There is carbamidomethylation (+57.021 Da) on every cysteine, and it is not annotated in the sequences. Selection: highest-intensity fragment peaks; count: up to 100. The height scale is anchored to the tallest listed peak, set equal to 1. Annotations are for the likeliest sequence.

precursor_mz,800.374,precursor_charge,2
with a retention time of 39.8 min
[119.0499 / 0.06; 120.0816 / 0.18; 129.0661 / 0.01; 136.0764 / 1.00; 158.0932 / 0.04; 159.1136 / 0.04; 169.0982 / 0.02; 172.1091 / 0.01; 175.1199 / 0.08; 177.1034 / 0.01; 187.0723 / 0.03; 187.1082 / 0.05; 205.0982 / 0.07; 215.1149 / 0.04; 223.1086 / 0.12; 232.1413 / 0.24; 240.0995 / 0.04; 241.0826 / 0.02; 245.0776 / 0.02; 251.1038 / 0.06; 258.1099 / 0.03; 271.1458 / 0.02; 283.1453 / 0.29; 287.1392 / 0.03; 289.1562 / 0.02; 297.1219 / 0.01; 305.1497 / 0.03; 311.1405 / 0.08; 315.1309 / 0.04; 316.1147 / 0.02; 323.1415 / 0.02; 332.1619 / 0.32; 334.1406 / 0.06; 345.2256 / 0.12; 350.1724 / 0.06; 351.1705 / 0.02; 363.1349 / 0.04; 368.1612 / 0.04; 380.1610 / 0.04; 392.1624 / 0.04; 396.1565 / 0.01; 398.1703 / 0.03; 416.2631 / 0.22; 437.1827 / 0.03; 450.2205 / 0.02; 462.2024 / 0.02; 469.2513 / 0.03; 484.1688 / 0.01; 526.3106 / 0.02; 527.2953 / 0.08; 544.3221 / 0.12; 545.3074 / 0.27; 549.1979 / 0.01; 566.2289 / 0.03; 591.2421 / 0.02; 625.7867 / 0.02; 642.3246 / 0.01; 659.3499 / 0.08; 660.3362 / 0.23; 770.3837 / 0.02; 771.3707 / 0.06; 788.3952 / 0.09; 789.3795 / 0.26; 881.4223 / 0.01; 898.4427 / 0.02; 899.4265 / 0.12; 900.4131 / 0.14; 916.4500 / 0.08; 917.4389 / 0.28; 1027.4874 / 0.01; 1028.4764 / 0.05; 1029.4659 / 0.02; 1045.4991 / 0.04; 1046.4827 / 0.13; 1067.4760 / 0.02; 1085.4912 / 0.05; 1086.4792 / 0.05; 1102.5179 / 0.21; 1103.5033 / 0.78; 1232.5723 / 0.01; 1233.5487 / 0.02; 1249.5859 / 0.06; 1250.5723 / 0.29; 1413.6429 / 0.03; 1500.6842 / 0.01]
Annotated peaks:
175.1199 y1
232.1413 y2
345.2256 y3
416.2631 y4
544.3221 y5
659.3499 y6
788.3952 y7
917.4389 y8
1046.4827 y9
1103.5033 y10
1250.5723 y11
625.7867 y11 2+
1413.6429 y12
187.1082 b2
350.1724 b3
158.0932 y1-NH3
215.1149 y2-NH3
527.2953 y5-NH3
642.3246 y6-NH3
770.3837 y7-H2O
771.3707 y7-NH3
899.4265 y8-H2O
900.4131 y8-NH3
450.2205 y8-H2O 2+
1028.4764 y9-H2O
1085.4912 y10-H2O
1086.4792 y10-NH3
1232.5723 y11-H2O
1233.5487 y11-NH3
169.0982 b2-H2O
332.1619 b3-H2O
159.1136 a2
177.1034 int FG-CO
187.0723 int GE
205.0982 int FG
223.1086 int SY-CO
245.0776 int ED
251.1038 int SY
283.1453 int YF-CO
311.1405 int YF
315.1309 int DQA
316.1147 int GEQ[+0.9840]
334.1406 int FGE
368.1612 int YFG
380.1610 int SYF-H2O
398.1703 int SYF
120.0816 Imm-F
136.0764 Imm-Y
ID: VSYFGEQ[+0.9840]EDQALGR, probability 90%; alternatively VSYFGEQEDQ[+0.9840]ALGR, probability 10%
Positional isomers that this scan does not fully resolve.
Modifications: deamidation on Q7
Elemental formula: C69H102N18O26
Theoretical neutral mass: 1598.7213 Da
Backbone bonds with an ion: 12 of 13
Source protein: Protein-arginine deiminase type-1 (PADI1, Q9ULC6)
Position in protein: 94-107
Organism: Homo sapiens
Residues whose order the peaks leave open: V1-S2

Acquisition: The sample analysed here came from Homo sapiens. Digestion protease: trypsin. The fragments were produced by HCD.